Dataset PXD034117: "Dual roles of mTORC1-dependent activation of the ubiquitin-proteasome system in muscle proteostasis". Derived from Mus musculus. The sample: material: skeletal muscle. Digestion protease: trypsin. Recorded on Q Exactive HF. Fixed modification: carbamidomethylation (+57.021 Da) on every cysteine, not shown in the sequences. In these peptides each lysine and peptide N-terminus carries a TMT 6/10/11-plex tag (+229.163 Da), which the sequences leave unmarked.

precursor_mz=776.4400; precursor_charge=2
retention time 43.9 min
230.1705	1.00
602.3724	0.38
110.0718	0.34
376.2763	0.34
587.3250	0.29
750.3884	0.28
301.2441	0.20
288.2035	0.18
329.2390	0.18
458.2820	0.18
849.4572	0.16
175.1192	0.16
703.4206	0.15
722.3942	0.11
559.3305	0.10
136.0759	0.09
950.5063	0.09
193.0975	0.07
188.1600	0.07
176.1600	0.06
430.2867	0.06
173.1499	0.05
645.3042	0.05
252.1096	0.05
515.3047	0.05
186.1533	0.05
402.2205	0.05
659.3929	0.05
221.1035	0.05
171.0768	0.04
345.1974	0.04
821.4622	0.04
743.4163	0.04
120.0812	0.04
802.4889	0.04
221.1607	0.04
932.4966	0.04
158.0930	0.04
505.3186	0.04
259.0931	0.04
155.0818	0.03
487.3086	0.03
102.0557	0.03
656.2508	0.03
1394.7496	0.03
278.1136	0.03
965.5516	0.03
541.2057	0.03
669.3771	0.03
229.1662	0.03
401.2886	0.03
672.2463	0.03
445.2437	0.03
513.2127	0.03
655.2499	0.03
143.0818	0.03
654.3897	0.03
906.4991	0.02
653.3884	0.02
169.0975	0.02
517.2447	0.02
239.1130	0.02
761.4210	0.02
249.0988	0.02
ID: VEEYVTPEK
Match probability: 99%
Also possible: none found
Mods: only the fixed ones | Calculated mass: 1550.8598 Da | Precursor error: +3.7 ppm | Bonds covered: 8 of 8 | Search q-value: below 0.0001 | Protein: Lipoyl synthase, mitochondrial (Lias, Q99M04) | Taxon: Mus musculus | Precursor neutral mass: 1550.865 Da | Residues whose order the peaks leave open: none
Marked peaks: {"imm E": 102.0557, "imm Y": 136.0759, "whole tag": 230.1705, "int(EE)": 259.0931, "a1": 301.2441, "b1": 329.2390, "y1": 376.2763, "a2": 430.2867, "b2": 458.2820, "y2-H2O": 487.3086, "y2": 505.3186, "a3": 559.3305, "b3": 587.3250, "y3": 602.3724, "y4": 703.4206, "a4": 722.3942, "b4": 750.3884, "y5": 802.4889, "a5": 821.4622, "b5": 849.4572, "b6-H2O": 932.4966, "b6": 950.5063, "y6": 965.5516}